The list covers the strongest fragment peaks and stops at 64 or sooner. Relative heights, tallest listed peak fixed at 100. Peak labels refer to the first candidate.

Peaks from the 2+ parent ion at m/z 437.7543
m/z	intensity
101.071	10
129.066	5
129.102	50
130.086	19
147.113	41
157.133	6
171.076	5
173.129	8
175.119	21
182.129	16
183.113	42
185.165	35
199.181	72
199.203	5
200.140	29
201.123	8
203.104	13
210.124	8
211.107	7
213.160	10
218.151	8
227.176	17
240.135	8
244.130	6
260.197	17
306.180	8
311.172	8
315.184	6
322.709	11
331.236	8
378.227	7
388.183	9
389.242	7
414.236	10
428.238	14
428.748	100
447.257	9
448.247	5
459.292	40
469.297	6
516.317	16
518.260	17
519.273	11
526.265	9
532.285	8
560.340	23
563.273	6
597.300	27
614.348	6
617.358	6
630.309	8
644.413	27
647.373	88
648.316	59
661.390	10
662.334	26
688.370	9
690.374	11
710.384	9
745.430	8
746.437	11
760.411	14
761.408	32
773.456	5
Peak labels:
mz,ion
147.113,y1
260.197,y2
331.236,y3
459.292,y5
560.340,y6
647.373,y7
746.437,y8
129.102,y1-H2O
130.086,y1-NH3
315.184,y7-H2O++
210.124,b2-H2O
211.107,b2-NH3
526.265,b6-H2O
597.300,b7-H2O
710.384,b8-H2O
101.071,a1
200.140,a2
428.748,precursor-H2O++
Top hit: QVSTGAAIK
Match confidence: very high
Alternative assignments: none in contention
Elemental formula: C37H67N11O13; Share of listed intensity explained: 43%; Bond coverage: 7 of 8; Protein match: Asparagine--tRNA ligase (asnS, F0RC22); Species: Cellulophaga lytica; Residues the ladder does not order: G5-A6

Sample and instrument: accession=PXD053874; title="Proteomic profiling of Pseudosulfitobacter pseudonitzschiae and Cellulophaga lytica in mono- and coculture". Species listed for the study: Cellulophaga lytica and Pseudosulfitobacter pseudonitzschiae. Recorded for this sample: material: cells from agar colonies; medium: RMAR agar (1.2% agar). Proteins were cut into peptides with trypsin. Setup: Orbitrap Exploris 480, HCD.